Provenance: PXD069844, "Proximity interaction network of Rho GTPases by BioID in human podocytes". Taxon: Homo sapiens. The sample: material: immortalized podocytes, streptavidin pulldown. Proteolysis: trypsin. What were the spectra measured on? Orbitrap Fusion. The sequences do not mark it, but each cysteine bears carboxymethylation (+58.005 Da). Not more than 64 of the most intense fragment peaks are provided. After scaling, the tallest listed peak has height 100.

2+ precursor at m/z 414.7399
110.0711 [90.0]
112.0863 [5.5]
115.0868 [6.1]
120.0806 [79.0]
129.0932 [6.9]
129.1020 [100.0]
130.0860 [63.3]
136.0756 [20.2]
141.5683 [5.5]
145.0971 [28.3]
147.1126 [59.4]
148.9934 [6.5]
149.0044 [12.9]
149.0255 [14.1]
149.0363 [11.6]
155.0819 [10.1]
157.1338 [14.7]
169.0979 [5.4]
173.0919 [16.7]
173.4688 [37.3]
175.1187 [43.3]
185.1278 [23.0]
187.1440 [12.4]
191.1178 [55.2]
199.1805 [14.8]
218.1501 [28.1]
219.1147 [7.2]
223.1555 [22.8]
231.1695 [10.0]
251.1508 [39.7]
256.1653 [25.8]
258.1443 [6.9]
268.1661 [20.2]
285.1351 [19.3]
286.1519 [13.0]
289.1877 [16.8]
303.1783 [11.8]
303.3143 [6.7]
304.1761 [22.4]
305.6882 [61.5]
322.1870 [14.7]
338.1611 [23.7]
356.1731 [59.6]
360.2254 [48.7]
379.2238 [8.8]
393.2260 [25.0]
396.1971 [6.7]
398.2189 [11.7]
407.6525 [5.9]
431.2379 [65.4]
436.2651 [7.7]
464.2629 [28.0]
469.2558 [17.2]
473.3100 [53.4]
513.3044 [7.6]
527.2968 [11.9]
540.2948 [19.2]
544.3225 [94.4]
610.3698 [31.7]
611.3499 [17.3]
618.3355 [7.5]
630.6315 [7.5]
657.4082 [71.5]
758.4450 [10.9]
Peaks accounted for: 147.1126 y1 +K; 218.1501 y2 +A; 289.1877 y3 +A; 360.2254 y4 +A; 473.3100 y5 +L; 610.3698 y6 +H; 305.6882 y6^2; 379.2238 y7^2 +F; 219.1147 b2 +AF; 356.1731 b3 +H; 469.2558 b4 +L; 540.2948 b5 +A; 129.1020 y1-H2O; 130.0860 y1-NH3; 338.1611 b3-H2O; 191.1178 a2; 157.1338 internal LA-CO; 185.1278 internal LA; 223.1555 internal HL-CO; 251.1508 internal HL; 256.1653 internal LAA; 285.1351 internal FH; 322.1870 internal HLA; 393.2260 internal HLAA; 398.2189 internal FHL; 110.0711 Imm-H; 120.0806 Imm-F
Candidate peptides:
  AFHLAAAK [99%]
Mods: none | Elemental formula: C39H61N11O9 | Error: -0.2 ppm | Explained intensity: 60% | Backbone bonds with an ion: 7 of 7 | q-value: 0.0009 | Organism: Homo sapiens | Neutral mass: 827.465 Da | Cleavage: one end was not made by the enzyme | Order not shown by the fragments: none